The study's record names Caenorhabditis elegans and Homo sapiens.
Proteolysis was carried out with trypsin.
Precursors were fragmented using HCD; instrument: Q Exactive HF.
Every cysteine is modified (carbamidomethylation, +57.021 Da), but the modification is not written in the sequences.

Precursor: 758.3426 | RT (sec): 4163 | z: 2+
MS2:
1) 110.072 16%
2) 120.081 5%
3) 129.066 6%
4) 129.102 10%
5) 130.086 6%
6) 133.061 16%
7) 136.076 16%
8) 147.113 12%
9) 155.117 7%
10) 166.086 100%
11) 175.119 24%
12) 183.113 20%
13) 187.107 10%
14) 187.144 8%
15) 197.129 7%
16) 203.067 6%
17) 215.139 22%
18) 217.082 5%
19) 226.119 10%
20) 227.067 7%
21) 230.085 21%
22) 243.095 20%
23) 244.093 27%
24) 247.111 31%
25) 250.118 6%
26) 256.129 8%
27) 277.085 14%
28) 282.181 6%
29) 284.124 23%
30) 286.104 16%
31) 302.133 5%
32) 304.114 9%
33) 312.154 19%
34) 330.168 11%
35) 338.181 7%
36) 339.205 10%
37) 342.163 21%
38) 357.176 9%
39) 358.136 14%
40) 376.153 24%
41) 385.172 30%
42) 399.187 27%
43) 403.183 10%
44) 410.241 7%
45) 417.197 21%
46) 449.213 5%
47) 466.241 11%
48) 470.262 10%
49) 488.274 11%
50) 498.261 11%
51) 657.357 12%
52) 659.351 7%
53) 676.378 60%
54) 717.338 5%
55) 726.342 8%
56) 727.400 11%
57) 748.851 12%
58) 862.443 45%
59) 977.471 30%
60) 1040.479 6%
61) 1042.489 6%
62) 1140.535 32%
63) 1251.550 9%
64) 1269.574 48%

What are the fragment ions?
m/z 136.076: imm Y
m/z 175.119: y1
m/z 183.113: b2-CH4SO
m/z 247.111: b2
m/z 284.124: int(GEP)
m/z 312.154: b3-CH4SO
m/z 338.181: y2
m/z 339.205: int(PIQ)
m/z 376.153: b3
m/z 449.213: y3-NH3
m/z 466.241: y3
m/z 659.351: y5-NH3
m/z 676.378: y5
m/z 726.342: precursor-CH4SO²⁺
m/z 862.443: y7
m/z 977.471: y8
m/z 1140.535: y9
m/z 1269.574: y10

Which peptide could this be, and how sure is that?
VM(ox)EYDGEPIQYR
Match confidence: firm
Other possibilities: none in contention

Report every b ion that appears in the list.
b2 and b3.

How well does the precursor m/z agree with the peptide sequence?
Since the calculated m/z is 758.3428, the error works out to -0.3 ppm.

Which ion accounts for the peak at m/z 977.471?
Ion: y8. m/z: 977.471. Corresponds to the last 8 residues (DGEPIQYR), charge 1+.

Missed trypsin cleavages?
It has none.